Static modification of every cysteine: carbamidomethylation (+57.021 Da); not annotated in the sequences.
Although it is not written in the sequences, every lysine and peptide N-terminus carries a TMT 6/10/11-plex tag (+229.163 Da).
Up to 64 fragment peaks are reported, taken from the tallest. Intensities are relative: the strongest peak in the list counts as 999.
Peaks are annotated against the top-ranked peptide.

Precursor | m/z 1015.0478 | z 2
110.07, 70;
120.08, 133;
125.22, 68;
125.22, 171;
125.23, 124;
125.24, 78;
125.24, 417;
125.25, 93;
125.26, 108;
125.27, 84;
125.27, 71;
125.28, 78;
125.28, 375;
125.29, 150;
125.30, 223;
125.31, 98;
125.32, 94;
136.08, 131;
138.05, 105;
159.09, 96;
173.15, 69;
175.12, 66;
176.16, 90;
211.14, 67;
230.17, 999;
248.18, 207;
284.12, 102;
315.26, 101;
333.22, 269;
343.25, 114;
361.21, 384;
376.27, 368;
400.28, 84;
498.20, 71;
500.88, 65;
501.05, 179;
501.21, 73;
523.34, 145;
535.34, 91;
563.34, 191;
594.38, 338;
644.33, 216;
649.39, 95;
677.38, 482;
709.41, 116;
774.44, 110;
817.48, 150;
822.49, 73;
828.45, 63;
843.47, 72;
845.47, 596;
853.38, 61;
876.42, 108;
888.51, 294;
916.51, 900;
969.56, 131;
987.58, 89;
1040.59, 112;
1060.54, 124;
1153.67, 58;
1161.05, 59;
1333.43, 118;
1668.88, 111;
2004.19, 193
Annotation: 376.27 y1, 523.34 y2, 594.38 y3, 709.41 y4, 822.49 y5, 969.56 y6, 1040.59 y7, 1153.67 y8, 1668.88 y13, 361.21 b1, 644.33 b4, 876.42 b6, 1060.54 b8, 333.22 a1, 284.12 int. PAD, 120.08 Imm-F, 230.17 whole tag
Call: MPADMTIAFLDAFK (high, 99%)
Elemental formula: C88[13C]8H151N17[15N]2O24S2; Calculated mass: 2028.0830 Da; Precursor mass error: -1.0 ppm; Bonds covered: 10 of 13; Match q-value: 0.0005; Precursor neutral mass: 2028.081 Da; Order not shown by the fragments: P2-D4, M5-T6

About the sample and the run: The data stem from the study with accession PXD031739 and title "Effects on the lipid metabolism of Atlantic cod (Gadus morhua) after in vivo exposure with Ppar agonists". The sample comes from Gadus morhua. Sample details: material: liver. Cleavage enzyme: trypsin. The mass spectrometer used was Q Exactive, with HCD as the fragmentation method.